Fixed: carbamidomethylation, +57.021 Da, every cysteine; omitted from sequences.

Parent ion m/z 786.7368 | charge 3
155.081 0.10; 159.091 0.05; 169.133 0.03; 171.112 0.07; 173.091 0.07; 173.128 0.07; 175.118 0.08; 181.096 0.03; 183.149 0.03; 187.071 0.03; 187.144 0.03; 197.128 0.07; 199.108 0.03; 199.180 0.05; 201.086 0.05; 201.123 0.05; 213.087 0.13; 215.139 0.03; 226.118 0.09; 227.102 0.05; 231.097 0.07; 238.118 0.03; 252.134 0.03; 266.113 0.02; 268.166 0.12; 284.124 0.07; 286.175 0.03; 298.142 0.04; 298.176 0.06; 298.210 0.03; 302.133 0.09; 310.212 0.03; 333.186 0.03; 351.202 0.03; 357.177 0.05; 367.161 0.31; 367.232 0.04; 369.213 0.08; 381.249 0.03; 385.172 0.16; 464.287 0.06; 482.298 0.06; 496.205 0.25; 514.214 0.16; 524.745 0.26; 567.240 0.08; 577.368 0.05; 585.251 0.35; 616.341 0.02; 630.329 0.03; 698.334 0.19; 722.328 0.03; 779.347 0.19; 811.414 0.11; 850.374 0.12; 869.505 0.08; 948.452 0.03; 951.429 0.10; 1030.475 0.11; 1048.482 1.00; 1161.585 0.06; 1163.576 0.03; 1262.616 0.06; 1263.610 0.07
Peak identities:
175.12  y1
333.19  y3
722.33  y6
779.35  y7
951.43  y9
1048.48  y10
524.75  y10++
1262.62  y12
213.09  b2
284.12  b3
385.17  b4
514.21  b5
585.25  b6
698.33  b7
811.41  b8
1030.48  y10-H2O
266.11  b3-H2O
367.16  b4-H2O
496.21  b5-H2O
567.24  b6-H2O
357.18  a4
155.08  TA-H2O internal
171.11  PT-CO internal
173.09  TA internal
181.10  PT-H2O internal
187.14  TL-CO internal
197.13  TL-H2O internal
199.11  PT internal
201.09  EA internal
215.14  TL internal
231.10  TE internal
268.17  LAT-H2O internal
286.18  LAT internal
298.21  ALL internal
302.13  ATE internal
1263.61  y12 isotope
Suggested sequence: (pyro)-QTATEALLATLTLPTAGCTQSAR (confidence 0.99)
PTMs: cyclisation to pyroglutamate on the N-terminus
Precursor error: -0.5 ppm
Bond coverage: 14 of 22
Protein's organism: Ruegeria pomeroyi
Precursor neutral mass: 2357.189 Da
Residues the ladder does not order: Q1-T2, A9-L11, T12-L13, T15-A16, C18-Q20, S21-A22

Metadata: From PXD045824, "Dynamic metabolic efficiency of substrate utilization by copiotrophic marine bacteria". Organisms in this study: Alteromonas macleodii and Ruegeria pomeroyi DSS-3. Experimental condition: strain: DSS-3; material: cells; medium: acetate. The proteins underwent trypsin digestion. Acquisition was done on Orbitrap Fusion.